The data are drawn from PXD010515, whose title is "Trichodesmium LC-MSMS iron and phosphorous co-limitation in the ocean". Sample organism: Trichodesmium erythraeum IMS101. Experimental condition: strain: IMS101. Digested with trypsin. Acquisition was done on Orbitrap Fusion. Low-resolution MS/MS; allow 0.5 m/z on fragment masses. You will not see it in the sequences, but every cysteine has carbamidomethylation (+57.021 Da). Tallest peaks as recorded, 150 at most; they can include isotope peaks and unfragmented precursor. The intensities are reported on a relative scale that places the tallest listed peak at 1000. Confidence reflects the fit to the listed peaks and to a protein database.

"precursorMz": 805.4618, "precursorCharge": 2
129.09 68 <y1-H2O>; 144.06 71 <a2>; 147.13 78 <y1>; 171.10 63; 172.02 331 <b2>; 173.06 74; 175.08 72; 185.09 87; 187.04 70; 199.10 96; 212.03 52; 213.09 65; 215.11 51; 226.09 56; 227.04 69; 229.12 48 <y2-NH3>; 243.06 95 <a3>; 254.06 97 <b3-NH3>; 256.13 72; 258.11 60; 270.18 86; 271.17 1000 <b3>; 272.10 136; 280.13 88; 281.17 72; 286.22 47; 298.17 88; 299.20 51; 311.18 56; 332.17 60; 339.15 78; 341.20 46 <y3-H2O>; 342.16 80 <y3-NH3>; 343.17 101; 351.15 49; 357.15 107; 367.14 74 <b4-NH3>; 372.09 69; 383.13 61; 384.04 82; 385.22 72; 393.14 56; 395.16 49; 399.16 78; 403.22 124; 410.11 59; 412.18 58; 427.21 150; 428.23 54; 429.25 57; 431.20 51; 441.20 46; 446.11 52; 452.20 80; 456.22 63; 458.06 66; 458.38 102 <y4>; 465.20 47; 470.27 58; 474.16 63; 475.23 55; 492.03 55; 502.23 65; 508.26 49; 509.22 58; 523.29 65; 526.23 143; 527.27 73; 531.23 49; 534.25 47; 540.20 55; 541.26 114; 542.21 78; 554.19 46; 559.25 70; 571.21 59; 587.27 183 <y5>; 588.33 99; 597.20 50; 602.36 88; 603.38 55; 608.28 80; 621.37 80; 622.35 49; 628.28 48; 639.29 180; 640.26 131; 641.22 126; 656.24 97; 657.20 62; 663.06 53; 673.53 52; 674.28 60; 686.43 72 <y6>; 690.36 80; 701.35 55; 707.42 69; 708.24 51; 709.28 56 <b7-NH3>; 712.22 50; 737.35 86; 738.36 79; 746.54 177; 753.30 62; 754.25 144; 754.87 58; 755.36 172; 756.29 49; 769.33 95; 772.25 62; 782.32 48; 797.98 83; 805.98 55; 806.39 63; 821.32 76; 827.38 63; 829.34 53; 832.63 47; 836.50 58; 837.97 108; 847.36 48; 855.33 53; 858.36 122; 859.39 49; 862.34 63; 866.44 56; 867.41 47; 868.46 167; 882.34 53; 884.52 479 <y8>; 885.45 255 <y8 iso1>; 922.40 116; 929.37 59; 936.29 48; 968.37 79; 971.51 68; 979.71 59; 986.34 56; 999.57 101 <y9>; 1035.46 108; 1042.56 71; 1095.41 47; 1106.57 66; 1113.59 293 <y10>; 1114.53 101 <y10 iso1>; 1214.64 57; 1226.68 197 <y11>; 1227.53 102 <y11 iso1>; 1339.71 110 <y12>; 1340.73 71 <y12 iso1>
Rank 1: NGVILNDPTVEVLVK (confident)
Chemical formula: C72H124N18O23
Calculated mass: 1608.9087 Da
Error: +0.2 ppm
Intensity explained: 31%
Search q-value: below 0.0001
Protein match: Delta-aminolevulinic acid dehydratase (Tery_4608, Q10VZ2)
Location: 145-159
Order not fixed by the main ion series: N1-G2, P8-T9, V12-V14